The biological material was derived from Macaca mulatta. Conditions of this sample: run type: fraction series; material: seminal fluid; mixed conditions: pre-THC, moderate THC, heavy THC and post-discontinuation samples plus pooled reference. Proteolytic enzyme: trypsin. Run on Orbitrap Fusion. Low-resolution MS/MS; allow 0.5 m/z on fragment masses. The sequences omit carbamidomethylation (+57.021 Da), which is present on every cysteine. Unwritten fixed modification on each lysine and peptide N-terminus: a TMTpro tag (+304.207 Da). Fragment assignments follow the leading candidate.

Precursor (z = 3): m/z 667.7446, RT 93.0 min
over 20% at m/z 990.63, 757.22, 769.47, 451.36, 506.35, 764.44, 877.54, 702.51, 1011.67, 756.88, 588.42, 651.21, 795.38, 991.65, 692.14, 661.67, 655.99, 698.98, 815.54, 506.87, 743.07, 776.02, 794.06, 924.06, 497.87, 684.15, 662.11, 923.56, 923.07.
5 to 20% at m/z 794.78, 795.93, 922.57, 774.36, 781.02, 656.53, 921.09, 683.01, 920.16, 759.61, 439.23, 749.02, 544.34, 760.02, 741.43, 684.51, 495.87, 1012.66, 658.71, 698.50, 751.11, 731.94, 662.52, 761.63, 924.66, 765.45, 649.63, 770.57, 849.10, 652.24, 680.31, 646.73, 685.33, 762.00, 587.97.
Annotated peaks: y1 +K at 451.36, y2 +H at 588.42, y3 +N at 702.51, y4 +L at 815.54, y6 +PV at 1011.67, y6++ at 506.35, b4 at 764.44, b5 +L at 877.54, b6 +L at 990.63, b6++ at 495.87, b7++ +P at 544.34, b11++ at 776.02, b4 isotope at 765.45, b6 isotope at 991.65, y6 isotope at 1012.66
Suggested sequence: MISQLLPVLNHK
Conf.: almost certain
Theoretical neutral mass: 2000.2102 Da
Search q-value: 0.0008
Measured neutral mass: 2000.212 Da
Order not fixed by the main ion series: M1-Q4